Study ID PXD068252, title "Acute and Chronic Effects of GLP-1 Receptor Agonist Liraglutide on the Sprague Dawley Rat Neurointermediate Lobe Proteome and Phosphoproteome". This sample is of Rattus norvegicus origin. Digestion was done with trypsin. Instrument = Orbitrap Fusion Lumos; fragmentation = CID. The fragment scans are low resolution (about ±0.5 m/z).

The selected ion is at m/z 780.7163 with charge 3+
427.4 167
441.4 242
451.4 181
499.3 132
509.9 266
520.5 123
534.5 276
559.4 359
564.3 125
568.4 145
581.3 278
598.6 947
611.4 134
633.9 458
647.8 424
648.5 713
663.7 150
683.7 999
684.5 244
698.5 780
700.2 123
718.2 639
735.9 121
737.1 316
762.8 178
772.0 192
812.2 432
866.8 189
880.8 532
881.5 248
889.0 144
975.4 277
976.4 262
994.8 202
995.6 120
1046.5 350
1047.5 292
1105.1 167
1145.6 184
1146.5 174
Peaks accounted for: 581.3 is y5 | 975.4 is y8 | 1046.5 is y9 | 1145.6 is y10 | 499.3 is b2 | 441.4 is b6++ | 534.5 is b7++ | 598.6 is b8++ | 647.8 is b9++ | 683.7 is b10++ | 812.2 is b12++ | 880.8 is b13++ | 994.8 is b15++ | 663.7 is b15+++ | 737.1 is b17+++ | 718.2 is y6 or b16+++ | 1047.5 is y9 13C
Possible sequences:
1. [+304.2071]-GHEGPVWQVAWAHPMYGN | very strong
Precursor error: +1.7 ppm; Backbone bonds with an ion: 10 of 17; Measured neutral mass: 2339.127 Da; Specificity: one end was not made by the enzyme